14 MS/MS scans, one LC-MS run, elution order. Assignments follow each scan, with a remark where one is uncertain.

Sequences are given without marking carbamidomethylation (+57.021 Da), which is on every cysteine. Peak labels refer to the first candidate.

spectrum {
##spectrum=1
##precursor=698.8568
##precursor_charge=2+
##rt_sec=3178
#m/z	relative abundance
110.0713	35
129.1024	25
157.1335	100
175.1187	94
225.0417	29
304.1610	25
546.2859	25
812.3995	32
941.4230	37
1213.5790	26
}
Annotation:
m/z 175.1187: y1
m/z 304.1610: y2
m/z 546.2859: y4
m/z 812.3995: y6
m/z 941.4230: y7
m/z 157.1335: a2
m/z 110.0713: imm H
Top candidate: AIGTIEHELEER, probability 90%
Modified residues: none; Precursor mass error: -0.3 ppm; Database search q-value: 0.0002

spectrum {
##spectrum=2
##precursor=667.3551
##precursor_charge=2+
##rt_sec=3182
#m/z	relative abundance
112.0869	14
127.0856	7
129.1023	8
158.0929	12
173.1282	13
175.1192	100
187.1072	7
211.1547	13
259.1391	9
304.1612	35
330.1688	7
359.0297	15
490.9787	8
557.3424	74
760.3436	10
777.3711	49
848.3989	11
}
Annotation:
m/z 175.1192: y1
m/z 557.3424: y5
m/z 777.3711: b6
m/z 848.3989: b7
m/z 158.0929: y1-NH3
m/z 259.1391: y2-NH3
m/z 760.3436: b6-NH3
m/z 112.0869: imm R-NH3
Top candidate: RVGWYDAPITR, probability 90%
Modified residues: none; Precursor mass error: +1.3 ppm; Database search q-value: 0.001

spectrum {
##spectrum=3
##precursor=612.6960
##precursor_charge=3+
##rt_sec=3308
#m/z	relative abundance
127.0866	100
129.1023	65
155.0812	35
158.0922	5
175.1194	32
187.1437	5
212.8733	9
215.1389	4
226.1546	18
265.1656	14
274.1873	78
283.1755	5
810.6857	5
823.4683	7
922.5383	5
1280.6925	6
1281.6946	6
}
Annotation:
m/z 175.1194: y1
m/z 274.1873: y2
m/z 155.0812: b2
m/z 283.1755: b3
m/z 158.0922: y1-NH3
m/z 823.4683: y7-NH3
m/z 922.5383: y8-NH3
m/z 265.1656: b3-H2O
m/z 127.0866: a2
m/z 187.1437: internal-LT-CO
m/z 215.1389: internal-LT
m/z 226.1546: internal-PK
Top candidate: GPKGELTLTVARPIEVR, probability 90%
Modified residues: none; Precursor mass error: +1.8 ppm; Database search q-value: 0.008

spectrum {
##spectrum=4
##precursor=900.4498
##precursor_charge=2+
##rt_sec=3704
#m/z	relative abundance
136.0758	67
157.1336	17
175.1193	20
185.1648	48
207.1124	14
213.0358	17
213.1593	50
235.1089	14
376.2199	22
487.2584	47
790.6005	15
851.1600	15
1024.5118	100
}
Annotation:
m/z 175.1193: y1
m/z 1024.5118: y11
m/z 213.1593: b2
m/z 376.2199: b3
m/z 185.1648: a2
m/z 207.1124: internal-YA-CO
m/z 235.1089: internal-YA
m/z 136.0758: imm Y
Top candidate: VLYAVDDPNPVAGGGAER, probability 60% / something else, probability 40%

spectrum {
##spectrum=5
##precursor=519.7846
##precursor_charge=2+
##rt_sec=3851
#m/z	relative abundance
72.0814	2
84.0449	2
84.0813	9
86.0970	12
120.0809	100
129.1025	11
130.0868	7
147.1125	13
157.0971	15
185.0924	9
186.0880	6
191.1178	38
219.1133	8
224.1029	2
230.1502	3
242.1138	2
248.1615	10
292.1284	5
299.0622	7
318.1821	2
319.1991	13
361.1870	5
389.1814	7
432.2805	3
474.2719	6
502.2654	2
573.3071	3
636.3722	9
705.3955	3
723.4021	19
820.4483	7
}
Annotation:
m/z 147.1125: y1
m/z 248.1615: y2
m/z 319.1991: y3
m/z 432.2805: y4
m/z 636.3722: y6
m/z 723.4021: y7
m/z 820.4483: y8
m/z 219.1133: b2
m/z 129.1025: y1-H2O
m/z 130.0868: y1-NH3
m/z 230.1502: y2-H2O
m/z 705.3955: y7-H2O
m/z 191.1178: a2
m/z 157.0971: internal-PS-CO
m/z 185.0924: internal-PS
m/z 224.1029: internal-PSG-H2O
m/z 242.1138: internal-PSG
m/z 292.1284: internal-SGF
m/z 318.1821: internal-GFL
m/z 389.1814: internal-PSGF
m/z 502.2654: internal-PSGFL
m/z 573.3071: internal-PSGFLA
m/z 84.0813: imm K-NH3
m/z 86.0970: imm L/I
m/z 120.0809: imm F
Top candidate: FAPSGFLATK, probability 99%
Modified residues: none; Precursor mass error: +0.1 ppm; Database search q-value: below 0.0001

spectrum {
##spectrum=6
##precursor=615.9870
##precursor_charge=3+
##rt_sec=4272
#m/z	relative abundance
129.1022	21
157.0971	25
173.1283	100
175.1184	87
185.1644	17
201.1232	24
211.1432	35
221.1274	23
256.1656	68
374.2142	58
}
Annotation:
m/z 175.1184: y1
m/z 374.2142: y3
m/z 157.0971: b2
m/z 256.1656: b3
m/z 129.1022: a2
m/z 173.1283: internal-SL-CO
m/z 201.1232: internal-SL
Top candidate: VGVITFPGSLDDRDAQR, probability 90%
Modified residues: none; Precursor mass error: +0.6 ppm; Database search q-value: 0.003

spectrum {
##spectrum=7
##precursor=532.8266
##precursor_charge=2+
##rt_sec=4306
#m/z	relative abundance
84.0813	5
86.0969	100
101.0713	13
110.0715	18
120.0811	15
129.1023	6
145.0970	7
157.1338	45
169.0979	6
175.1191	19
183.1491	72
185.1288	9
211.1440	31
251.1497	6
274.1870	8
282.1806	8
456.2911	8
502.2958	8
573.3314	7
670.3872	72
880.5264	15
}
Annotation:
m/z 175.1191: y1
m/z 274.1870: y2
m/z 502.2958: y4
m/z 573.3314: y5
m/z 670.3872: y6
m/z 880.5264: y8
m/z 185.1288: b2
m/z 282.1806: b3
m/z 157.1338: a2
m/z 169.0979: internal-PA
m/z 183.1491: internal-LP-CO
m/z 211.1440: internal-LP
m/z 86.0969: imm L/I
Top candidate: ALPLPAVEVR, probability 99%
Modified residues: none; Precursor mass error: -0.3 ppm; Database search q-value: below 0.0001

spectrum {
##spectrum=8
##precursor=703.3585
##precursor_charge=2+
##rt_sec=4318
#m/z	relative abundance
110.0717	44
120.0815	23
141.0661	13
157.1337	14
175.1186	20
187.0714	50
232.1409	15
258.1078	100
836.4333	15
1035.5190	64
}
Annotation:
m/z 175.1186: y1
m/z 232.1409: y2
m/z 836.4333: y8
m/z 1035.5190: y10
m/z 187.0714: b2
m/z 258.1078: b3
Top candidate: ADAIAQDAYAAIGR, probability 90%
Modified residues: none; Precursor mass error: +1.9 ppm; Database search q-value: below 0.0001

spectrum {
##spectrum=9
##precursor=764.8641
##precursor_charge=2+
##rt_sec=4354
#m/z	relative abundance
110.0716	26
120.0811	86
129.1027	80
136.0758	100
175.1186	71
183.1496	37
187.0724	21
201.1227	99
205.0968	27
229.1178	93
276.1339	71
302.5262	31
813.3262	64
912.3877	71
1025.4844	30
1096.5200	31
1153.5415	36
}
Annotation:
m/z 175.1186: y1
m/z 813.3262: y6
m/z 912.3877: y7
m/z 1025.4844: y8
m/z 1096.5200: y9
m/z 1153.5415: y10
m/z 229.1178: b2
m/z 201.1227: a2
m/z 205.0968: internal-FG
m/z 276.1339: internal-FGA
m/z 120.0811: imm F
m/z 136.0758: imm Y
Top candidate: VEFGALVNCNSYR, probability 99%
Modified residues: only the fixed ones; Precursor mass error: -0.2 ppm; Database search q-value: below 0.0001

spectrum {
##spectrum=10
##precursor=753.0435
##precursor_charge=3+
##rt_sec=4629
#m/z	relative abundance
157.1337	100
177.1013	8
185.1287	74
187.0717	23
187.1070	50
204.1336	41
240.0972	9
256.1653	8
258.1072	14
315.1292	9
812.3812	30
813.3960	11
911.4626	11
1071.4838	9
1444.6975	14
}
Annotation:
m/z 204.1336: y2
m/z 812.3812: y7
m/z 911.4626: y8
m/z 1444.6975: y13
m/z 185.1287: b2
m/z 256.1653: b3
m/z 813.3960: b9
m/z 187.1070: y2-NH3
m/z 157.1337: a2
m/z 187.0717: internal-GE
m/z 240.0972: internal-EQ-H2O
m/z 258.1072: internal-EQ
m/z 315.1292: internal-GEQ
Top candidate: ALAGEQSGVGFESLVHDDQIGK, probability 90%
Modified residues: none; Precursor mass error: +2.8 ppm; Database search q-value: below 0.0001

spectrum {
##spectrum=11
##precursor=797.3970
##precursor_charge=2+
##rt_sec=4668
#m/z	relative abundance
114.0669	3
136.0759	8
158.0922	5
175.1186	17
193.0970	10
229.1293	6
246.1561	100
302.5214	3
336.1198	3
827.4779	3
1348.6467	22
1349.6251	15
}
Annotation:
m/z 175.1186: y1
m/z 246.1561: y2
m/z 336.1198: b3
m/z 1348.6467: b12
m/z 158.0922: y1-NH3
m/z 229.1293: y2-NH3
m/z 193.0970: a2
m/z 136.0759: imm Y
Top candidate: GYDADTLREIVDAR, probability 60% / something else, probability 40%

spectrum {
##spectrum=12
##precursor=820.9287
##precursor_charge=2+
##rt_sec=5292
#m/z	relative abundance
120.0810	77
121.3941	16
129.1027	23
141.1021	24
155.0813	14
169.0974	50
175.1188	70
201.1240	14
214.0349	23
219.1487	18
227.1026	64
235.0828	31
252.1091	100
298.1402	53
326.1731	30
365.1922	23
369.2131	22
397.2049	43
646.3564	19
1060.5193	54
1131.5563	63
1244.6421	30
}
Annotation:
m/z 175.1188: y1
m/z 646.3564: y6
m/z 1060.5193: y10
m/z 1131.5563: y11
m/z 1244.6421: y12
m/z 169.0974: b2
m/z 298.1402: b3
m/z 397.2049: b4
m/z 141.1021: a2
m/z 369.2131: a4
m/z 227.1026: internal-PE
Top candidate: APEVLAGIEDASALER, probability 90%
Modified residues: none; Precursor mass error: +0.7 ppm; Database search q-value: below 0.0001

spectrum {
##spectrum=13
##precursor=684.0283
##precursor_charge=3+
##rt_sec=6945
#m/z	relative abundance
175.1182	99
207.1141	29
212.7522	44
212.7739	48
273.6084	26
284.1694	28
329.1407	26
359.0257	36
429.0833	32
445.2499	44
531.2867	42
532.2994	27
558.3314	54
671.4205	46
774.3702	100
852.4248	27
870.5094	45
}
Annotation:
m/z 175.1182: y1
m/z 445.2499: y4
m/z 558.3314: y5
m/z 671.4205: y6
m/z 870.5094: y8
m/z 852.4248: b9
Top candidate: MPLVGPDAAADAAAQLLAAQR, probability 90%
Modified residues: none; Precursor mass error: -2.3 ppm; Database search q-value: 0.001

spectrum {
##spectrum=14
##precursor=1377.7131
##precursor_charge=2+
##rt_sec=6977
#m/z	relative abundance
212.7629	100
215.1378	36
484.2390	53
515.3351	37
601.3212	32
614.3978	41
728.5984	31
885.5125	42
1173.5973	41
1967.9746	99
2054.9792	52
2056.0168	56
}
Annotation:
m/z 515.3351: y4
m/z 614.3978: y5
m/z 885.5125: y8
m/z 1967.9746: y20
m/z 215.1378: b2
m/z 601.3212: b6
m/z 484.2390: b5-H2O
Top candidate: TLASEVVSPSGEVLAAAGDDVGDVLINR, probability 60% / something else, probability 40%

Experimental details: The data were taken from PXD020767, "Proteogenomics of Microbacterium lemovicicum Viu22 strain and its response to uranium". Organism of origin: Microbacterium sp. LEw-1055. Conditions of this sample: strain: Viu22. Proteins were digested with trypsin. The measurements were made on Q Exactive HF.